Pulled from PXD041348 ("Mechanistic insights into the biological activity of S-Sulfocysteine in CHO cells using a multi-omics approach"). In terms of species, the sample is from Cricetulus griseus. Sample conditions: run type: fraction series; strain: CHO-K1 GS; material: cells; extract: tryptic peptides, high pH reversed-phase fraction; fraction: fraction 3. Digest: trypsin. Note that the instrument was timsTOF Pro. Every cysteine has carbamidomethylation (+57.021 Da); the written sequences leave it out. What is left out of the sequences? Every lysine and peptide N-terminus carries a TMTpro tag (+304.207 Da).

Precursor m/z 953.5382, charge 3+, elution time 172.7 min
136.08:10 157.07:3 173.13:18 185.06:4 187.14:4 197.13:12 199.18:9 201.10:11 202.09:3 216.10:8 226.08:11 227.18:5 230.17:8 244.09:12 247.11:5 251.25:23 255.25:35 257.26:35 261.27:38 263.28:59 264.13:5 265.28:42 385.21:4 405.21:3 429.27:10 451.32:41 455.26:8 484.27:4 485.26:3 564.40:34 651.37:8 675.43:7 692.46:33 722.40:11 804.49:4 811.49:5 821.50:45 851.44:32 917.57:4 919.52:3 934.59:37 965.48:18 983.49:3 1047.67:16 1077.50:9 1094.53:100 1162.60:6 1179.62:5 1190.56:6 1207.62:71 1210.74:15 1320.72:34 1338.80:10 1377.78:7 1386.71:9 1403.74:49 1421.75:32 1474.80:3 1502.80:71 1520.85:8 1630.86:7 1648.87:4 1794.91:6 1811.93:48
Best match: TTGSAENEILTVQYLLEQIK - 0.99
Monoisotopic mass: 2857.5934 Da | Share of listed intensity explained: 65% | Bond coverage: 15 of 19 | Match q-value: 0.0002 | Order not shown by the fragments: T1-S4, L10-T11
Identified fragments: Y immonium = 136.08, internal IL-CO = 199.18, internal GSA = 216.10, internal EN-H2O = 226.08, internal IL = 227.18, internal EN = 244.09, internal QYL = 405.21, y1 = 451.32, y2 = 564.40, b4 = 651.37, y3-NH3 = 675.43, y3 = 692.46, b5 = 722.40, y4 = 821.50, b6 = 851.44, y5-NH3 = 917.57, y5 = 934.59, b7 = 965.48, y6 = 1047.67, b8-NH3 = 1077.50, b8 = 1094.53, a9 = 1179.62, b9 = 1207.62, y7 = 1210.74, y8 = 1338.80, b11-H2O = 1403.74, b11 = 1421.75, b12-H2O = 1502.80, b13-H2O = 1630.86, b13 = 1648.87, b14-NH3 = 1794.91, b14 = 1811.93